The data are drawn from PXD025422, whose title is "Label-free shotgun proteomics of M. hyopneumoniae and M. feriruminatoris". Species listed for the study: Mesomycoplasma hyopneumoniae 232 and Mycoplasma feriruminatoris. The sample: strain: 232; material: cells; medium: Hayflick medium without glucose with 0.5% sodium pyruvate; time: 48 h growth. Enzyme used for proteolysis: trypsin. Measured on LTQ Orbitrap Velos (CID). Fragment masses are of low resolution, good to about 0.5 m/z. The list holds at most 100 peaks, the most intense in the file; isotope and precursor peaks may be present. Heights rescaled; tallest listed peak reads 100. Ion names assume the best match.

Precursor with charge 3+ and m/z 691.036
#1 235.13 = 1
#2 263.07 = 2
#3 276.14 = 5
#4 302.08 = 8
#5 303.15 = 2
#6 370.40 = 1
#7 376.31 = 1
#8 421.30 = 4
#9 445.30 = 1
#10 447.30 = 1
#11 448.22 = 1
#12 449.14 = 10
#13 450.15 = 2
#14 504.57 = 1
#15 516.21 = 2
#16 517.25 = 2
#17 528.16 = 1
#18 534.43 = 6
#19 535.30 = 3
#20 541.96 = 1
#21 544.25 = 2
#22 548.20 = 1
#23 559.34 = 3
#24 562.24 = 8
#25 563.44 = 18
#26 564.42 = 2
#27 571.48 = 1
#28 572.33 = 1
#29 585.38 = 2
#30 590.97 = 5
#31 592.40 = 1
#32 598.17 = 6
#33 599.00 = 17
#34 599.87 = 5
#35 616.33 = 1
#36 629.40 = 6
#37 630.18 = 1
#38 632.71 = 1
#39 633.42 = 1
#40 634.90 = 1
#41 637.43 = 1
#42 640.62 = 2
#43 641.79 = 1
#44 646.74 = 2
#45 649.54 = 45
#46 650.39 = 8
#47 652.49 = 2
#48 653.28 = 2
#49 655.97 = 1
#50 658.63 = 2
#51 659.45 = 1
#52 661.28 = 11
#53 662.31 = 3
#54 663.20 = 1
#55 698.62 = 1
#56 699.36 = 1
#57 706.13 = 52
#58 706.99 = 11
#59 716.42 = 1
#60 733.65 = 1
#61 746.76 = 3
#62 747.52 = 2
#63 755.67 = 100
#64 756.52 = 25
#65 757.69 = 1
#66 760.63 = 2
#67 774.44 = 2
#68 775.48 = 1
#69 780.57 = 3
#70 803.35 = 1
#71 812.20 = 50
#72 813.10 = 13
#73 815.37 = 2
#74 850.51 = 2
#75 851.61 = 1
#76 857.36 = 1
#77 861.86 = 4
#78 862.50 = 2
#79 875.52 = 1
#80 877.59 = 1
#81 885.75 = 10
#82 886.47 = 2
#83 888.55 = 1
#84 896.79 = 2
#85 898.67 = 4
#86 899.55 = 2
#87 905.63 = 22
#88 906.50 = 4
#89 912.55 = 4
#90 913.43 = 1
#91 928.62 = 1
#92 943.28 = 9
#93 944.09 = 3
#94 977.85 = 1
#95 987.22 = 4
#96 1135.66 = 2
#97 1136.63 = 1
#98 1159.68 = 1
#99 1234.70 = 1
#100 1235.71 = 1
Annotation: y2 276.14; b3 302.08; b4 449.14; b4 13C 450.15; y5 559.34; b5 562.24; y10++ 563.44; y11++ 599.00; y12++ 649.54; b6 661.28; b6 13C 662.31; y13++ 706.13; y14++ 755.67; b7 774.44; b7 13C 775.48; y15++ 812.20; y16++ 885.75; b17++ 898.67; y8 912.55; y8 13C 913.43; y17++ 943.28
Proposed sequence: DADFIVITAGRPQKPGETR 99%
Bonds covered: 11 of 18 | Source protein: L-lactate dehydrogenase (ldh, P0C0J2) | Location: 71-89 | Protein's organism: Mesomycoplasma hyopneumoniae | Measured neutral mass: 2070.086 Da | Order not shown by the fragments: D1-A2, G10-R11, P12-K14, P15-E17, T18-R19